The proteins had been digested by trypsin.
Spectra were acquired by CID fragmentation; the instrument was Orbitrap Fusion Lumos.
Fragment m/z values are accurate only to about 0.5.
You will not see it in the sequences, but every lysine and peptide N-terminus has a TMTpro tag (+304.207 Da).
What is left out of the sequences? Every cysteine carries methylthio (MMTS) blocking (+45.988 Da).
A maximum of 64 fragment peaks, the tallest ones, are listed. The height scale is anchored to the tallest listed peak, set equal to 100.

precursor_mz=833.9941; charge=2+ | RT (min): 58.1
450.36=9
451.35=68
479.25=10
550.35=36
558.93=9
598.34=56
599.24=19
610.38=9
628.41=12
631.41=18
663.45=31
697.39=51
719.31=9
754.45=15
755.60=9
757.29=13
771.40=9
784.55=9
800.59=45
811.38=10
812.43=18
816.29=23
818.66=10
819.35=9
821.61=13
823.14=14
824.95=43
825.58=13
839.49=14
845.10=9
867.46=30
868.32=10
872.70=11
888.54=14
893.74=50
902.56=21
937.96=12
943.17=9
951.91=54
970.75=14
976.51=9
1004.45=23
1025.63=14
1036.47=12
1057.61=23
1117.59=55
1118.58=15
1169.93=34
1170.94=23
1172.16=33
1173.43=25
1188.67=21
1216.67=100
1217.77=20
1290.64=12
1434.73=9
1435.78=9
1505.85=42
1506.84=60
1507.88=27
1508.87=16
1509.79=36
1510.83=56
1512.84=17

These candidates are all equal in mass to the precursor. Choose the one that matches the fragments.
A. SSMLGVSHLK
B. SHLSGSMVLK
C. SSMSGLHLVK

It's C: SSMSGLHLVK. Matched b and y ion counts: 6 for A, 5 for B and 16 for C.

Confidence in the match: almost certain, 99%
Labelled peaks: 451.35 [y1] | 550.35 [y2] | 663.45 [y3] | 800.59 [y4] | 970.75 [y6] | 1057.61 [y7] | 1188.67 [y8] | 479.25 [b2] | 610.38 [b3] | 697.39 [b4] | 754.45 [b5] | 867.46 [b6] | 1004.45 [b7] | 1117.59 [b8] | 1216.67 [b9] | 839.49 [a6] | 976.51 [a7] | 824.95 [parent-H2O++] | 755.60 [b5 isotope] | 868.32 [b6 isotope] | 1118.58 [b8 isotope] | 1217.77 [b9 isotope]